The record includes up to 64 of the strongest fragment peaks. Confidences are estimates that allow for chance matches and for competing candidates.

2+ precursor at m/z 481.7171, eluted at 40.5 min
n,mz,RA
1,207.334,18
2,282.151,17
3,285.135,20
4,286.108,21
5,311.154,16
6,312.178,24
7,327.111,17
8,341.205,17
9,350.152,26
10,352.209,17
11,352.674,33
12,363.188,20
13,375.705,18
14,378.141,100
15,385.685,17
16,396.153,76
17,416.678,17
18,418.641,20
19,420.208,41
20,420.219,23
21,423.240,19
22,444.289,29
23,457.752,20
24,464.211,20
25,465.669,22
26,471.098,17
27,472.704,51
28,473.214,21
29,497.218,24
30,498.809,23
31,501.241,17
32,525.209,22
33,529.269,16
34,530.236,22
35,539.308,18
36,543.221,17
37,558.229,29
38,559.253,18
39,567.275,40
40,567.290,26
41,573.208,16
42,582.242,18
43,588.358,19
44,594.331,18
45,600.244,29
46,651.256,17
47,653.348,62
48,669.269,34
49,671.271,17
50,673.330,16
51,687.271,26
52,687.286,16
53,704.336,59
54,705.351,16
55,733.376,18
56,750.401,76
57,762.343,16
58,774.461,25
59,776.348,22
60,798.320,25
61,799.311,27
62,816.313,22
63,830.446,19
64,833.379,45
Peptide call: EEHFGSEK (confidence 99%)
Elemental formula: C41H59N11O16
Theoretical neutral mass: 961.4141 Da
Share of listed intensity explained: 39%
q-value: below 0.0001
Source protein: Spectrin beta chain, non-erythrocytic 1 (SPTBN1, Q01082)
Position in protein: 707-714
Peak identities:
352.674: y6++
363.188: y3
378.141: b3-H2O
396.153: b3
420.208: y4
472.704: p-H2O++
525.209: b4-H2O
543.221: b4
567.275: y5
582.242: b5-H2O
600.244: b5
669.269: b6-H2O
687.271: b6
704.336: y6
798.320: b7-H2O
816.313: b7
833.379: y7

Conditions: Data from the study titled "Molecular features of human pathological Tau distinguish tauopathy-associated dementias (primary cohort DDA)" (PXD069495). Species sampled: Homo sapiens. Recorded for this sample: material: cerebral cortex; clinical group: chronic traumatic encephalopathy; extract: sarkosyl-insoluble fraction. The peptides come from proteins digested with trypsin. Spectra from timsTOF Pro.